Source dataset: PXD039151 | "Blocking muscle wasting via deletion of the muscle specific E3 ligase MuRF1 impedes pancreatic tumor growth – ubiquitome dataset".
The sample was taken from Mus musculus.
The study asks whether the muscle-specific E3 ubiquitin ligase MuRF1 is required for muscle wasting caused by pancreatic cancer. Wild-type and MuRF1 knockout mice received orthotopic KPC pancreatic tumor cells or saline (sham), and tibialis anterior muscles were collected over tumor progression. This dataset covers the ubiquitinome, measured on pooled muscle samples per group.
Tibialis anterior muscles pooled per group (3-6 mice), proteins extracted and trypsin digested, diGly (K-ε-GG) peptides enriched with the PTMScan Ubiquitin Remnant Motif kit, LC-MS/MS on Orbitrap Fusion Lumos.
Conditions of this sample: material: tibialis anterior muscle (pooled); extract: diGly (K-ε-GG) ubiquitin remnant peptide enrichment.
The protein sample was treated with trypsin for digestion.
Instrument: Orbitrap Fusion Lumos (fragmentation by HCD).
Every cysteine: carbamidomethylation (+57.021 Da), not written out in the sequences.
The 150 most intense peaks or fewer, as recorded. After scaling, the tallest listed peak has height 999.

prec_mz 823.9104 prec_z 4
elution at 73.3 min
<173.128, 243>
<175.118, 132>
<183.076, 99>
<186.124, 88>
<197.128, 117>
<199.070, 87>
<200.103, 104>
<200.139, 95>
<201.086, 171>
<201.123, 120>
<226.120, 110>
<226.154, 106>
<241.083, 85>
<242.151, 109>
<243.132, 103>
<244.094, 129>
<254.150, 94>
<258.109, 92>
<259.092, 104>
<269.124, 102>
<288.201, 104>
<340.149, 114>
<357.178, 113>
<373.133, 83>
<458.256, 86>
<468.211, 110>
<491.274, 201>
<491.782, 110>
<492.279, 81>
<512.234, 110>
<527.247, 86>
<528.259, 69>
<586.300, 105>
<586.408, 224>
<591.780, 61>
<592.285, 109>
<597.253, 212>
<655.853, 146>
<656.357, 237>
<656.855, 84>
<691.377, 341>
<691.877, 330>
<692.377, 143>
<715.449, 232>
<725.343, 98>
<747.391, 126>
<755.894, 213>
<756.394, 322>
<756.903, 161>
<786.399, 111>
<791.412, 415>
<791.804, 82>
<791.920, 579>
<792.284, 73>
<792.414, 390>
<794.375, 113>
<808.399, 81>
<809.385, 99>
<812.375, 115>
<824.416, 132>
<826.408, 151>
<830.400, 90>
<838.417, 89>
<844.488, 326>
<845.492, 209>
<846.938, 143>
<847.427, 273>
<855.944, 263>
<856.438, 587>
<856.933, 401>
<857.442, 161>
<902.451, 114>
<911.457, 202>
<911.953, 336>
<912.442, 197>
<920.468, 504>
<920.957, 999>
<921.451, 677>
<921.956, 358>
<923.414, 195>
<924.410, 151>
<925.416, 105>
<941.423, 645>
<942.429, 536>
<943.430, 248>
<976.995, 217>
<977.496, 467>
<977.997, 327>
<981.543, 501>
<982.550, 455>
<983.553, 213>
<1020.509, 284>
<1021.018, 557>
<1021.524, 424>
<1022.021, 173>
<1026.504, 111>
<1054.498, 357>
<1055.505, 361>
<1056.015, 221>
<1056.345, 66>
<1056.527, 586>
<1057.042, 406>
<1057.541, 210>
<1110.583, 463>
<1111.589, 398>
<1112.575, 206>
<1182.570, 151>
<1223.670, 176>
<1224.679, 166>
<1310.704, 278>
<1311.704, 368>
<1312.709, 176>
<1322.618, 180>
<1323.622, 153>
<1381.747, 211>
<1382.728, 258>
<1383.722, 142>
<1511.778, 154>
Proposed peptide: [Gln->pyro-Glu]-QIDQEKSELQASLEEAEASLEHEEGKILR, probability 0.99
Modifications: cyclisation to pyroglutamate on the N-terminus
Formula: C139H226N38O54
Calculated mass: 3291.6107 Da
Precursor error: +0.6 ppm
Share of listed intensity explained: 67%
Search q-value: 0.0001
Protein match: Myosin-4 (Myh4, Q5SX39)
Protein positions: 1536-1564
Organism: Mus musculus
Measured neutral mass: 3291.612 Da
Annotation:
| m/z | ion |
|---|---|
| 173.128 | SL-28 internal |
| 175.118 | y1 |
| 183.076 | EA-18 internal |
| 186.124 | GK internal |
| 197.128 | a2 |
| 200.103 | QA internal |
| 201.086 | EA internal |
| 201.123 | SL internal |
| 241.083 | EE-18 internal |
| 242.151 | LQ internal |
| 243.132 | EL internal |
| 244.094 | DQ internal |
| 258.109 | QE internal |
| 259.092 | EE internal |
| 288.201 | y2 |
| 340.149 | b3 |
| 357.178 | IDQ internal |
| 373.133 | DQE internal |
| 458.256 | KSEL internal |
| 468.211 | b4 |
| 491.274 | y8^2+ |
| 586.408 | y5 |
| 591.780 | b10^2+ |
| 597.253 | b5 |
| 655.853 | y11^2+ |
| 691.377 | y12^2+ |
| 691.877 | y12^2+ iso1 |
| 692.377 | y12^2+ iso2 |
| 715.449 | y6 |
| 725.343 | b6 |
| 747.391 | y13-17^2+ |
| 755.894 | y13^2+ |
| 756.394 | y13^2+ iso1 |
| 791.412 | y14^2+ |
| 791.920 | y14^2+ iso1 |
| 794.375 | b7-18 |
| 812.375 | b7 |
| 844.488 | y7 |
| 845.492 | y7 iso1 |
| 846.938 | y15-18^2+ |
| 847.427 | y15-17^2+ |
| 855.944 | y15^2+ |
| 911.457 | y16-18^2+ |
| 911.953 | y16-17^2+ |
| 920.468 | y16^2+ |
| 923.414 | b8-18 |
| 924.410 | b8-18 iso1 |
| 925.416 | b8-18 iso2 |
| 941.423 | b8 |
| 942.429 | b8 iso1 |
| 943.430 | b8 iso2 |
| 976.995 | y17^2+ |
| 977.496 | y17^2+ iso1 |
| 977.997 | y17^2+ iso2 |
| 981.543 | y8 |
| 982.550 | y8 iso1 |
| 983.553 | y8 iso2 |
| 1020.509 | y18^2+ |
| 1021.018 | y18^2+ iso1 |
| 1021.524 | y18^2+ iso2 |
| 1022.021 | y18^2+ iso3 |
| 1026.504 | a9 |
| 1054.498 | b9 |
| 1055.505 | b9 iso1 |
| 1110.583 | y9 |
| 1111.589 | y9 iso1 |
| 1182.570 | b10 |
| 1223.670 | y10 |
| 1224.679 | y10 iso1 |
| 1310.704 | y11 |
| 1311.704 | y11 iso1 |
| 1312.709 | y11 iso2 |
| 1322.618 | b12-18 |
| 1323.622 | b12-18 iso1 |
| 1381.747 | y12 |